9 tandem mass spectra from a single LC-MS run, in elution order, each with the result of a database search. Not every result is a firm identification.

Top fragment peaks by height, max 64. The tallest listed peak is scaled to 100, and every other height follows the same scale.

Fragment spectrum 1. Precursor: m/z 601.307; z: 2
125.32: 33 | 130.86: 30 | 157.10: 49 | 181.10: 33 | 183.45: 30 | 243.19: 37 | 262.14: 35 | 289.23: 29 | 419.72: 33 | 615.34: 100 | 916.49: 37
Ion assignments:
262.14 → y2 +DK
615.34 → y6
916.49 → y9 +AET
157.10 → a2
Proposed sequence: SPTAETPAGKDK (fair, 70%)

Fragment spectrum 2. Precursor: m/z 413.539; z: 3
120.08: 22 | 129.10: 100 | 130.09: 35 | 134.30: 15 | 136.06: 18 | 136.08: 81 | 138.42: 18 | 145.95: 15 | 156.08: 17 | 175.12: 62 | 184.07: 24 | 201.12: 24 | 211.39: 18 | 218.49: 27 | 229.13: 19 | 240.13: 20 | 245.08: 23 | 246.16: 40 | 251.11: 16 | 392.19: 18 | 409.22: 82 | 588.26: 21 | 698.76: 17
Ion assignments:
175.12 → y1 +R
246.16 → y2 +A
409.22 → y3 +Y
588.26 → b5
229.13 → y2-NH3
392.19 → y3-NH3
240.13 → b2-NH3
120.08 → b2-H2O 2+
245.08 → internal ED
136.08 → imm Y
Proposed sequence: KQSEDELYAR (good, 90%)

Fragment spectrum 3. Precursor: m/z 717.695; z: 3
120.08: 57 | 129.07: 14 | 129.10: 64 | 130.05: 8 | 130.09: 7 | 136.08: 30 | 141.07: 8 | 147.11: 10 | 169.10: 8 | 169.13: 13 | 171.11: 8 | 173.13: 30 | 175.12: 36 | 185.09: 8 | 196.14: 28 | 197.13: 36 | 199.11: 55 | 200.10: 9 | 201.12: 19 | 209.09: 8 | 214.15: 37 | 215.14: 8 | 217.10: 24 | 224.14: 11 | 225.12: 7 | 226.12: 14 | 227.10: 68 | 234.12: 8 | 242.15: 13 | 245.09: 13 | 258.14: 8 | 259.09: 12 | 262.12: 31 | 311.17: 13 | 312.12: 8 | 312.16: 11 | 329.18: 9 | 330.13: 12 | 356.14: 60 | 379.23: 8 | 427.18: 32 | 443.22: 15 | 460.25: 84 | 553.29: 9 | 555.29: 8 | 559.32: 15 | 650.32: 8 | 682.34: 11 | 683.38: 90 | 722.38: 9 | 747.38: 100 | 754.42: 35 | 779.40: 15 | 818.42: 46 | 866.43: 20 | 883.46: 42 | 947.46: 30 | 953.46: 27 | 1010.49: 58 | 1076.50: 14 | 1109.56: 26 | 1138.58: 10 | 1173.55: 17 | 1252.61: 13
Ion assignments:
175.12 → y1 +R
460.25 → y4 +PST
559.32 → y5 +V
722.38 → y6 +Y
779.40 → y7 +G
866.43 → y8 +S
953.46 → y9 +S
1010.49 → y10 +G
1138.58 → y11 +K
1252.61 → y12 +N
242.15 → b2 +QL
329.18 → b3 +S
443.22 → y4-NH3
224.14 → b2-H2O
225.12 → b2-NH3
311.17 → b3-H2O
312.16 → b3-NH3
553.29 → b5-H2O
682.34 → b6-H2O
214.15 → a2
312.12 → internal EEA-H2O
330.13 → internal EEA
136.08 → imm Y
Proposed sequence: QLSLEEAQNKGSSGYVPSTR (firm, 99%)

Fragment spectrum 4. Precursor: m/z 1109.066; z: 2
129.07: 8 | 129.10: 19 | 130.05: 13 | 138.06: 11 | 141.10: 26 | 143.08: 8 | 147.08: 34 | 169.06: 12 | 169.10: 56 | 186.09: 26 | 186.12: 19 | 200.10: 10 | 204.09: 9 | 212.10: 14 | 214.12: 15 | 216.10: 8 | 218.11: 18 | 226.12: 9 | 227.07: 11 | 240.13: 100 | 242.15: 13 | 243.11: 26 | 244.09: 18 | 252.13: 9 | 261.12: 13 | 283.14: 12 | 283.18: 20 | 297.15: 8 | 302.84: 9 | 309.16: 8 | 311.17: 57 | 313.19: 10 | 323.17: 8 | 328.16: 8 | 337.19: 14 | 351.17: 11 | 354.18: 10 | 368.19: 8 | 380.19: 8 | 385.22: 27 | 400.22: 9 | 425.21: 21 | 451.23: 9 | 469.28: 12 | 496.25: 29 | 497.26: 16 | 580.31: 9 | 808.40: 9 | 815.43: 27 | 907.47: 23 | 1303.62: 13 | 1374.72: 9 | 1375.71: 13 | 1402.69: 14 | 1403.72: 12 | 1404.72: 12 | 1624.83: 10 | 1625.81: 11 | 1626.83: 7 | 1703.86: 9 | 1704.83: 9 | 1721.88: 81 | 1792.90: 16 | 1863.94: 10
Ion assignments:
147.08 → y1 +Q
218.11 → y2 +A
815.43 → y9
1624.83 → y17
1721.88 → y18 +P
1792.90 → y19 +A
1863.94 → y20 +A
186.09 → b2 +GQ
283.14 → b3 +P
354.18 → b4 +A
425.21 → b5 +A
496.25 → b6 +A
1303.62 → b14
1402.69 → b15 +V
129.07 → y1-H2O
130.05 → y1-NH3
200.10 → y2-H2O
1703.86 → y18-H2O
1704.83 → y18-NH3
169.06 → b2-NH3
214.12 → internal AAA
216.10 → internal TGG
240.13 → internal PAA
297.15 → internal QPA
311.17 → internal PAAA
337.19 → internal AAPP
368.19 → internal QPAA
Proposed sequence: GQPAAAPPAAGREEVPATGGLTAQ (good, 90%)

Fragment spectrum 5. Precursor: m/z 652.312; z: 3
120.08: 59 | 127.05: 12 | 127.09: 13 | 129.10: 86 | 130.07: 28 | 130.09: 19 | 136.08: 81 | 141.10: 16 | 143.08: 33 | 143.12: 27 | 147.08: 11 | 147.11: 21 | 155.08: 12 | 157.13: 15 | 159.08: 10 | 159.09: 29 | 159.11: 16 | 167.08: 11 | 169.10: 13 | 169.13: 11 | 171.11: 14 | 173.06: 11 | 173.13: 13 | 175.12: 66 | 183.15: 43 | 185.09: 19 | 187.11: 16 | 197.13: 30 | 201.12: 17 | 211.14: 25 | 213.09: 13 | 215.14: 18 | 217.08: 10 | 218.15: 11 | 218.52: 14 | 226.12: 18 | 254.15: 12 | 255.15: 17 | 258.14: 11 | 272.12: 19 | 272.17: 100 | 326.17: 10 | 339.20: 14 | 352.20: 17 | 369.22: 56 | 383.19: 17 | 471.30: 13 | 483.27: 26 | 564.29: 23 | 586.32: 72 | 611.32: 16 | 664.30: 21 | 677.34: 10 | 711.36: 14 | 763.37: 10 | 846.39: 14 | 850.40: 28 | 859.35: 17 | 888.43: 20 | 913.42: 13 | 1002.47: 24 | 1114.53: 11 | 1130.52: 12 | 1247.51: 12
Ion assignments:
175.12 → y1 +R
272.17 → y2 +P
369.22 → y3 +P
483.27 → y4 +N
611.32 → y5 +Q
888.43 → y8 +GGY
1002.47 → y9 +N
1130.52 → y10 +Q
143.08 → b2 +AA
272.12 → b3 +E
255.15 → y2-NH3
352.20 → y3-NH3
326.17 → internal DPL
339.20 → internal PLQ
136.08 → imm Y
Proposed sequence: AAEIDDPLQNGGYQNPPR (firm, 99%)

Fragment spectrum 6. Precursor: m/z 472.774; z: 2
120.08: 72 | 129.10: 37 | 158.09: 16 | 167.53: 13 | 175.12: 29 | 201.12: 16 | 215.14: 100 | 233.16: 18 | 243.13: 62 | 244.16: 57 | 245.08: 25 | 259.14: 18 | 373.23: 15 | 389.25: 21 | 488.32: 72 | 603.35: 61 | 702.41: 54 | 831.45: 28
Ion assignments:
175.12 → y1 +R
389.25 → y3 +LT
488.32 → y4 +V
603.35 → y5 +D
702.41 → y6 +V
831.45 → y7 +E
243.13 → b2 +LE
158.09 → y1-NH3
259.14 → y2-NH3
215.14 → a2
Proposed sequence: LEVDVLTR (firm, 99%)

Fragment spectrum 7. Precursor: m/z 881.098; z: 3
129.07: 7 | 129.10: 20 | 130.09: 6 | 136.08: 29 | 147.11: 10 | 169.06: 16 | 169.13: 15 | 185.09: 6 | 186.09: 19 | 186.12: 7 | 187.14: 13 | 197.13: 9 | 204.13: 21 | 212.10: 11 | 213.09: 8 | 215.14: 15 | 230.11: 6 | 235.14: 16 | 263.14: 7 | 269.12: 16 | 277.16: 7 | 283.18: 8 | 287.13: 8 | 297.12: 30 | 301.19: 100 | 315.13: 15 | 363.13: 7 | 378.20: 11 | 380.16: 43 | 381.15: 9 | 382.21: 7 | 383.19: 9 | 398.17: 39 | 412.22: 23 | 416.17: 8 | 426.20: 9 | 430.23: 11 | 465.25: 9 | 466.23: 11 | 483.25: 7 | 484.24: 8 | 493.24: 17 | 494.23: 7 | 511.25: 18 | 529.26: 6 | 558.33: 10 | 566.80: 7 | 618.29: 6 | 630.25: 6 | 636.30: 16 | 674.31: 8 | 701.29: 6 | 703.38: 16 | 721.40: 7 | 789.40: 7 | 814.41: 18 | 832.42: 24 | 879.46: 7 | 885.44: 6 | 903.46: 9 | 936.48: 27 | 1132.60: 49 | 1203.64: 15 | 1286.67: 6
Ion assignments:
147.11 → y1 +K
204.13 → y2 +G
301.19 → y3 +P
430.23 → y4 +E
558.33 → y5 +K
721.40 → y6 +Y
879.46 → y8 +GT
936.48 → y9 +G
1132.60 → y11 +PV
566.80 → y11 2+
1203.64 → y12 +A
789.40 → y16 2+
315.13 → b3 +EGQ
416.17 → b4 +T
529.26 → b5 +L
129.10 → y1-H2O
130.09 → y1-NH3
186.12 → y2-H2O
283.18 → y3-H2O
412.22 → y4-H2O
703.38 → y6-H2O
1286.67 → y13-CH4SO
169.06 → b2-H2O
297.12 → b3-H2O
398.17 → b4-H2O
511.25 → b5-H2O
674.31 → b6-H2O
287.13 → a3
169.13 → internal PV-CO
186.09 → internal GQ
187.14 → internal TL-CO
197.13 → internal PV
212.10 → internal QT-H2O
215.14 → internal TL
230.11 → internal QT
235.14 → internal YV-CO
263.14 → internal YV
277.16 → internal LY
378.20 → internal TLY
136.08 → imm Y
Proposed sequence: EGQTLYVGTN[Deamidated]GGLM[Oxidation]APVGGTYKEPGK (good, 95%)

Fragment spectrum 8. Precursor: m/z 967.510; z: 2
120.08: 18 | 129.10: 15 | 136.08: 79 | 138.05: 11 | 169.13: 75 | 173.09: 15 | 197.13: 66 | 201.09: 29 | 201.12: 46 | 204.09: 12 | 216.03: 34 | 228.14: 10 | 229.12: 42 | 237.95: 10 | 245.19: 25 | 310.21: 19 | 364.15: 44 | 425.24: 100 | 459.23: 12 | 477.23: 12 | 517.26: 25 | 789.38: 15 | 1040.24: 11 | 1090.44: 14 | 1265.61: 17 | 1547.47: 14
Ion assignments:
245.19 → y2 +LL
201.09 → b2 +EA
364.15 → b3 +Y
477.23 → b4 +L
1265.61 → b12
459.23 → b4-H2O
173.09 → a2
310.21 → internal PVI
425.24 → internal PVID
136.08 → imm Y
Proposed sequence: EAYLSGQKTDTAPVIDLL (good, 90%)

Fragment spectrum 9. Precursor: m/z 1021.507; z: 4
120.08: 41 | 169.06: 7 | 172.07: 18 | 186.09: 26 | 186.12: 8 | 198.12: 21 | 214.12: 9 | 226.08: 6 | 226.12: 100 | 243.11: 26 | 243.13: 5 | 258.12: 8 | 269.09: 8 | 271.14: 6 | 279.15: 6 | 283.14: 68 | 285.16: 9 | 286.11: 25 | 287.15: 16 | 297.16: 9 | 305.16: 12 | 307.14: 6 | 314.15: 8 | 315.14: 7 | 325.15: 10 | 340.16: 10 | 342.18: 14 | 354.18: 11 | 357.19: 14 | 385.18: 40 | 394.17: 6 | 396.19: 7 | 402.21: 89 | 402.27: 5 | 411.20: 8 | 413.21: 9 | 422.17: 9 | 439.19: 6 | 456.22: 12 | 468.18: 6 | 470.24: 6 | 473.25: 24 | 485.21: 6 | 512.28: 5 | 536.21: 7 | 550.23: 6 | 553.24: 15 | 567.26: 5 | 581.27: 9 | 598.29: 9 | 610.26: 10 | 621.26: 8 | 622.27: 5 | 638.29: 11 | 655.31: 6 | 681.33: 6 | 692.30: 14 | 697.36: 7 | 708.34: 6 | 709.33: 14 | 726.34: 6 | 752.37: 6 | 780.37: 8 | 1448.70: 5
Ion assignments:
780.37 → y7
456.22 → y8 2+ +M
470.24 → b9 2+
186.12 → y2-H2O
120.08 → imm F
Proposed sequence: AEQNKVGDPFDPQTFQGPQVSQLQFDRIMGYIQDGK picked at isotope +1 (tentative, 45%) / KGPNSGGGAIEITTIGGLDDLTPSNNQEEEEKTEERPAK picked at isotope +1 (speculative, 10%)
More than one peptide fits the precursor and some of the fragments.

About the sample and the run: Digestion was done with trypsin. Instrument of acquisition: Q Exactive HF.